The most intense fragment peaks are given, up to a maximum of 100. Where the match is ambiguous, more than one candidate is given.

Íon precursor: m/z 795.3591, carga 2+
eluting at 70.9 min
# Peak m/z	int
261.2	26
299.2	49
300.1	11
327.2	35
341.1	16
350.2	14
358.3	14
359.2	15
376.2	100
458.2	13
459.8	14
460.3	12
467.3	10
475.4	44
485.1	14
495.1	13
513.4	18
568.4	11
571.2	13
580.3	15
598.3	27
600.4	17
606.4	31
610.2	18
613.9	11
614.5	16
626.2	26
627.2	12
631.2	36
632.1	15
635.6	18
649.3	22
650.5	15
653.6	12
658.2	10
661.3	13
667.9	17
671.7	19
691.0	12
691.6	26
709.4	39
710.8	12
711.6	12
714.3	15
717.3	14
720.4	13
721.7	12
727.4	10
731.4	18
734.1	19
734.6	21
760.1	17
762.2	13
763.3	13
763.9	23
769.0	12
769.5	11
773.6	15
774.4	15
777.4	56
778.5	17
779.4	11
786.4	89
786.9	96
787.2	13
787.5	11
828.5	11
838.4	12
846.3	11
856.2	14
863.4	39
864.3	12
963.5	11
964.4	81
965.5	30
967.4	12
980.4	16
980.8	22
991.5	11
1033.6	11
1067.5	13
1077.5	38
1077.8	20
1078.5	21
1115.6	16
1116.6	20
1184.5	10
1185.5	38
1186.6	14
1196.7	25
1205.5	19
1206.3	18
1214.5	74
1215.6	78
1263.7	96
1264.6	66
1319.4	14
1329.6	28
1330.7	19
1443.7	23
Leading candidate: YYGELTEQMVN(+0.98)NK, strong; or YYGELTEQMVNN(+0.98)K, very weak
Too few site-determining ions to place the modification firmly.
Modifications: deamidation on N11
Formula: C69H104N16O25S
Calculated monoisotopic mass: 1588.7079 Da
Precursor error: -2.7 ppm
Peak labels, taking the likeliest candidate: 261.2 y2, 299.2 a2, 327.2 b2, 376.2 y3, 458.2 y4-NH3, 475.4 y4, 495.1 b4-H2O, 598.3 a5, 606.4 y5, 626.2 b5, 627.2 b5 13C, 709.4 b6-H2O, 717.3 y6-NH3, 727.4 b6, 786.4 precursor-H2O(2+), 838.4 b7-H2O, 863.4 y7, 864.3 y7 13C, 964.4 y8, 965.5 y8 13C, 967.4 b8-NH3, 1077.5 y9, 1115.6 b9, 1214.5 b10, 1263.7 y11, 1264.6 y11 13C, 1329.6 b11, 1330.7 b11 13C, 1443.7 b12

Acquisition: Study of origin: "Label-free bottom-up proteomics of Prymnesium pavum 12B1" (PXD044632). Taxon: Prymnesium parvum. The protease used was trypsin. These are CID spectra acquired on Orbitrap Fusion. Fragment m/z values are accurate only to about 0.5.